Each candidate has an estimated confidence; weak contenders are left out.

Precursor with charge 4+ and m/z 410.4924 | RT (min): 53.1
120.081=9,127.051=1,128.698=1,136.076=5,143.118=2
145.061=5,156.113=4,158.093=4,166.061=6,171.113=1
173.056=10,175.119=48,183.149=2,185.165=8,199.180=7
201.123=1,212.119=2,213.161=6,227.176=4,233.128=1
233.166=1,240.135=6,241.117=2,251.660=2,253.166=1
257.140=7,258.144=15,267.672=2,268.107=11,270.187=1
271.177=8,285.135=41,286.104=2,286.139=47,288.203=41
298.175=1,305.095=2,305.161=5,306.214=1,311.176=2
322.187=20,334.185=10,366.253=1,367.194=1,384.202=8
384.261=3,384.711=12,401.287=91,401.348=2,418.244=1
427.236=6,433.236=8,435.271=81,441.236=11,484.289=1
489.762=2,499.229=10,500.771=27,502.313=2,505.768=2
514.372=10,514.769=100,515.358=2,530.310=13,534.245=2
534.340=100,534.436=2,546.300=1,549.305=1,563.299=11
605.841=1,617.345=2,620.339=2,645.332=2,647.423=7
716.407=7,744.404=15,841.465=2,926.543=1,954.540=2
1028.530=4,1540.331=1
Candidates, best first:
  FHVDLRPYPIILR - confident, 99%
Elemental formula: C79H123N21O17 | Matched intensity: 49% | Bond coverage: 10 of 12 | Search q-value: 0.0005 | Precursor neutral mass: 1637.940 Da | Order taken from the database: F1-H2, L5-R6
Fragment annotation: immonium F 120.081, immonium Y 136.076, y1-NH3 158.093, y1 175.119, int II-CO 199.180, int II 227.176, a2 257.140, y2-NH3 271.177, b2 285.135, y2 288.203, y5++ 306.214, b3 384.202, y3-NH3 384.261, b6++ 384.711, y3 401.287, b7++ 433.236, int VDLR 484.289, b4 499.229, b8-H2O++ 505.768, y4 514.372, b8++ 514.769, int LRPY 530.310, b9++ 563.299, b8 1028.530

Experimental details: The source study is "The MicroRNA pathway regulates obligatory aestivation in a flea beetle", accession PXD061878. The biological material was derived from Psylliodes chrysocephalus. Proteins were cut into peptides with trypsin. Instrument: Q Exactive; fragmentation: HCD.